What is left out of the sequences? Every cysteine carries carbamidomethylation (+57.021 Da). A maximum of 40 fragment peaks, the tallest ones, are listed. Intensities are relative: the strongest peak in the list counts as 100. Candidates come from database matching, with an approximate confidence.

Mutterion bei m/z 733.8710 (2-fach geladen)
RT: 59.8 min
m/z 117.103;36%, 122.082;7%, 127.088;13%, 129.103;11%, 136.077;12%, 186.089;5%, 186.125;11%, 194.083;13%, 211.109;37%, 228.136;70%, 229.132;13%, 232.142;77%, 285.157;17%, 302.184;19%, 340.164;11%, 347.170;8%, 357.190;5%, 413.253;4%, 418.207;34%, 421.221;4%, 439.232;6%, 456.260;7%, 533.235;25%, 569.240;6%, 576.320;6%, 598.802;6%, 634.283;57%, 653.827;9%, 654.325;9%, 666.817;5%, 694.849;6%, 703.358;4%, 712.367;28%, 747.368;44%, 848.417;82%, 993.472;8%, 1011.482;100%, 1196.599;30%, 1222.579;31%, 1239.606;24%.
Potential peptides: {"VQGK[Carbamyl]YTLTDADGR": "90%"}
Mods: carbamylation on K4; Formula: C61H99N19O23; Matched intensity: 73%; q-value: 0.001; Neutral mass: 1465.727 Da
Annotated peaks:
| m/z | ion |
|---|---|
| 1011.48 | y9 |
| 848.42 | y8 |
| 232.14 | y2 |
| 228.14 | b2 |
| 634.28 | y6 |
| 747.37 | y7 |
| 211.11 | b2-17 |
| 418.21 | y4 |
| 1222.58 | y11-17 |
| 533.24 | y5 |
| 1239.61 | y11 |
| 285.16 | b3 |
| 229.13 | internal GK[Carbamyl] |
| 136.08 | imm Y |
| 993.47 | y9-18 |
| 347.17 | y3 |
| 456.26 | b4 |
| 439.23 | b4-17 |
| 357.19 | internal QGK[Carbamyl] |
| 186.09 | internal QG |

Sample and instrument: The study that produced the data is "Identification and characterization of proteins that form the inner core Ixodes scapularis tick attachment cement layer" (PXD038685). The study's record names Ixodes scapularis and Oryctolagus cuniculus. The sample: extract: urea protein extract, trypsin digest. Protein digestion was performed with trypsin. MS instrument: Q Exactive HF.